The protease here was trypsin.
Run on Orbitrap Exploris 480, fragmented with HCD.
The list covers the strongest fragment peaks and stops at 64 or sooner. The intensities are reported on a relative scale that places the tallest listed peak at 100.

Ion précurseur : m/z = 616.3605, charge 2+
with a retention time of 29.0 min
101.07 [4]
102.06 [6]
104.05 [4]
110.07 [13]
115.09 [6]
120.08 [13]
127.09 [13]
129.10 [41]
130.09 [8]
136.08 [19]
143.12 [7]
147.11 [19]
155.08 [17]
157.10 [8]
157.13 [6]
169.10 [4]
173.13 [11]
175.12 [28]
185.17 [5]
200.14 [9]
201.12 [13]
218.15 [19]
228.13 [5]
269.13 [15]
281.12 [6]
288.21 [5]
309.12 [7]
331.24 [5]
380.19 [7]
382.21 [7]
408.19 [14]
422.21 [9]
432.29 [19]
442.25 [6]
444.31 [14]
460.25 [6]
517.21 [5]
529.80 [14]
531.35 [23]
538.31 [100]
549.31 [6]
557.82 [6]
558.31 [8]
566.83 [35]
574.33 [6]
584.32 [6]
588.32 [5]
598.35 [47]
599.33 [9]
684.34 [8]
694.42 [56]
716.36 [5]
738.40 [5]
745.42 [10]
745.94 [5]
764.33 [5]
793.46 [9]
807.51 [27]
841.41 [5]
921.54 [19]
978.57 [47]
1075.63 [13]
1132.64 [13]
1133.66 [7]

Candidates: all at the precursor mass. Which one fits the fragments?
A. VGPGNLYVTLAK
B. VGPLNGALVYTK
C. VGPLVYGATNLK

Best fit: A

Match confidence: 99%
Peak identities: 147.11 -> y1, 218.15 -> y2, 331.24 -> y3, 432.29 -> y4, 531.35 -> y5, 694.42 -> y6, 807.51 -> y7, 921.54 -> y8, 978.57 -> y9, 1075.63 -> y10, 538.31 -> y10 2+, 1132.64 -> y11, 566.83 -> y11 2+, 157.10 -> b2, 130.09 -> y1-NH3, 200.14 -> y2-H2O, 201.12 -> y2-NH3, 529.80 -> y10-NH3 2+, 557.82 -> y11-H2O 2+, 558.31 -> y11-NH3 2+, 408.19 -> b5-NH3, 684.34 -> b7-NH3, 129.10 -> a2, 127.09 -> int(GP-CO), 155.08 -> int(GP), 228.13 -> int(NL), 269.13 -> int(PGN), 382.21 -> int(PGNL), 136.08 -> Y immonium